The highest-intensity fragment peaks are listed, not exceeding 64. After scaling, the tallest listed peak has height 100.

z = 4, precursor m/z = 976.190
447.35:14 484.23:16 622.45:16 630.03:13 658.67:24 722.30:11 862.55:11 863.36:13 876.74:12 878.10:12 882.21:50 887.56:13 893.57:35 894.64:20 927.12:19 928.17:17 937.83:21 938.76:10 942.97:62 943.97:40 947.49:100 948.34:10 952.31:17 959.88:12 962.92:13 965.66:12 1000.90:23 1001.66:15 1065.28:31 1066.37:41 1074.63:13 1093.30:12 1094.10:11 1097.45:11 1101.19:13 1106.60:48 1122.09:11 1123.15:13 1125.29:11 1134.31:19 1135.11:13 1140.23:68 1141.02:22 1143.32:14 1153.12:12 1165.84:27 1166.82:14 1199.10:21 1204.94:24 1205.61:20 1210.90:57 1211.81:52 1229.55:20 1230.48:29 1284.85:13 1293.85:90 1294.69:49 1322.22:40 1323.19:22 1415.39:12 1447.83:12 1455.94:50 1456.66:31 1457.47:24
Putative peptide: unassigned

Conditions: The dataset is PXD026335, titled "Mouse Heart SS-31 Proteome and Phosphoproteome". Sample origin: Mus musculus. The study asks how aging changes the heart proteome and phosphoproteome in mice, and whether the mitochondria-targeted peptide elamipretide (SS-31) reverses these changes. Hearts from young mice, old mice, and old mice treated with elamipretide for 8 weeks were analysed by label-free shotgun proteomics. Sample conditions: material: heart; extract: phosphopeptide enrichment (Fe-IMAC); method: LTQ Orbitrap Velos, CID ion trap MS/MS. The proteins underwent trypsin digestion. Fragmentation used: CID. MS2 resolution: low (0.5 m/z tolerance).